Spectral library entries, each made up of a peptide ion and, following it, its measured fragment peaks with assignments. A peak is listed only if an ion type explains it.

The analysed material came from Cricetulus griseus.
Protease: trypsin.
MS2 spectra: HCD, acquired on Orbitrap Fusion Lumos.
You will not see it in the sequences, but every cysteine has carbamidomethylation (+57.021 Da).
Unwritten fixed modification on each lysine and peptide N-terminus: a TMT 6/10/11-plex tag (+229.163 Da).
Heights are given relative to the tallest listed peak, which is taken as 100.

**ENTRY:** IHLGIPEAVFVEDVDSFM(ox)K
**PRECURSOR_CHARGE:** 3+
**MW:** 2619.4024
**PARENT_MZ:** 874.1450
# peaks
120.0808;18[Imm-F]  199.1077;7[int PE-CO]  219.1492;10[int VF-CO]
227.1026;27[int PE]  230.1702;37[whole tag]  245.0770;3[int ED]
247.1442;6[int VF]  298.1399;54[int PEA]  315.2594;5[a1]
325.7132;16[b4 2+]  343.2549;12[b1]  344.1457;4[int VED]
376.2762;29[y1]  382.2557;18[b5 2+]  397.2083;9[int GIPE]
459.3127;17[y2-CH4SO]  480.3136;21[b2]  495.3034;30[b7 2+]
523.3116;10[y2]  530.8217;51[b8 2+]  580.3558;14[b9 2+]
593.3976;14[b3]  606.3817;11[y3-CH4SO]  650.4191;58[b4]
653.8902;3[b10 2+]  670.3799;6[y3]  693.4136;28[y4-CH4SO]
735.5084;24[a5]  757.4118;9[y4]  763.5030;100[b5]
808.4406;27[y5-CH4SO]  872.4388;9[y5]  907.5095;12[y6-CH4SO]
971.5073;3[y6]  989.5989;8[b7]  1022.5366;12[y7-CH4SO]
1060.6351;14[b8]  1086.5336;4[y7]  1151.5791;13[y8-CH4SO]
1159.7040;9[b9]  1215.5764;4[y8]  1250.6482;7[y9-CH4SO]
1397.7167;6[y10-CH4SO]
Assignment confidence: firm, 99%